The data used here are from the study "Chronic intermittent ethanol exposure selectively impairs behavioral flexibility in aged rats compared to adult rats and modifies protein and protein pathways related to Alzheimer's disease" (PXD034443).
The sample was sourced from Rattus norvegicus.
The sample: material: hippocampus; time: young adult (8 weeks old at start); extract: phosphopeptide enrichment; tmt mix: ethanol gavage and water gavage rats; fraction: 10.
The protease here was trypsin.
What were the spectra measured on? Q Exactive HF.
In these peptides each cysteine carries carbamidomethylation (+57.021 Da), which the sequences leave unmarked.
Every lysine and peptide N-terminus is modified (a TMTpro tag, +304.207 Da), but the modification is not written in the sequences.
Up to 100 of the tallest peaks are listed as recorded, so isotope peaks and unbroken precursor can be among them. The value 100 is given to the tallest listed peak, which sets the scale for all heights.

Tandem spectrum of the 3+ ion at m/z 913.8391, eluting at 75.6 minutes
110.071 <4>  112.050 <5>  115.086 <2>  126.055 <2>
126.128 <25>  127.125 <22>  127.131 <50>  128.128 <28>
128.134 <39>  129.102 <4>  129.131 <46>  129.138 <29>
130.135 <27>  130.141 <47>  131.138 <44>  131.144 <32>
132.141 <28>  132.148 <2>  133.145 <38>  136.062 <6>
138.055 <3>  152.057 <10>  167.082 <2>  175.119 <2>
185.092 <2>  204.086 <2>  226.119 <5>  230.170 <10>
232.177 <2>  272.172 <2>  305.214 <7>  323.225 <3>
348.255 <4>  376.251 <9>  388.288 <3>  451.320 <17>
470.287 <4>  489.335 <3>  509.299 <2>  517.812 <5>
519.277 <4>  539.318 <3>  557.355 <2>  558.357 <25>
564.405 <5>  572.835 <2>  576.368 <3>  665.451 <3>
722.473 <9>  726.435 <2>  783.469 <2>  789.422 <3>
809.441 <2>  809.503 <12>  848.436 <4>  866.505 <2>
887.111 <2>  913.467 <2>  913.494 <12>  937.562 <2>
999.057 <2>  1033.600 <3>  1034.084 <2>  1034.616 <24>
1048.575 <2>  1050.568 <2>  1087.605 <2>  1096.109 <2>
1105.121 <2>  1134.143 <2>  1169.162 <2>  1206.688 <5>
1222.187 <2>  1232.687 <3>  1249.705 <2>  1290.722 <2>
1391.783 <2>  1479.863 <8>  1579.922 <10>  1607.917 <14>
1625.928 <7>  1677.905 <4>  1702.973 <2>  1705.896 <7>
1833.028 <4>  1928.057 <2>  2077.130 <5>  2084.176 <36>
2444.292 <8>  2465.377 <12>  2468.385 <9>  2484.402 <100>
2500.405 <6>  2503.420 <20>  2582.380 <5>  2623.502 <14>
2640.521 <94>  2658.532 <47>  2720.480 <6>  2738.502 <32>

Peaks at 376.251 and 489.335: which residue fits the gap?
Taking the difference yields 113.084, in agreement with leucine or isoleucine (L/I), residue mass 113.084.

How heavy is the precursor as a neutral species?
Neutral mass: 2738.495 Da; formula: (m/z − 1.00728) × 3.

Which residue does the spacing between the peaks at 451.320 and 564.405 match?
The residue matching the gap of 113.085 is leucine or isoleucine (L/I), residue mass 113.084.

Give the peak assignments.
reporter	126.128
reporter	127.125
reporter	127.131
reporter	128.128
reporter	128.134
reporter	129.131
reporter	129.138
reporter	130.135
reporter	130.141
reporter	131.138
reporter	131.144
reporter	132.141
reporter	132.148
reporter	133.145
tag ion	305.214
a1	348.255
b1	376.251
y1	451.320
b6-H3PO4^2	470.287
b2	489.335
y7-NH3^2	509.299
y7^2	517.812
b6^2	519.277
b3-H3PO4	558.357
y2	564.405
y8-H2O^2	572.835
y3	665.451
y4	722.473
b5-H3PO4	783.469
b11^2	789.422
y5	809.503
y6	937.562
y16-NH3^2	1034.084
y7	1034.616
b18-H3PO4^2	1096.109
y9	1290.722
y10	1391.783
b11-H3PO4	1479.863
b12-H3PO4	1607.917
a12	1677.905
y13	1702.973
b12	1705.896
b14-H3PO4	1833.028
y16	2084.176

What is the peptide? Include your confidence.
ALS(+79.97)PQRPLTTQQPQSGTLK
Assignment confidence: 99%
Close rivals: -

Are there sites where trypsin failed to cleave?
No missed cleavages.

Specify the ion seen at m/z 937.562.
m/z 937.562: y6, the last 6 residues (QSGTLK), charge 1+.

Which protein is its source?
Synapsin-2 (Syn2, Q63537), residues 424 to 442.

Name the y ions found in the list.
y1, y2, y3, y4, y5, y6, y7, y9, y10, y13 and y16.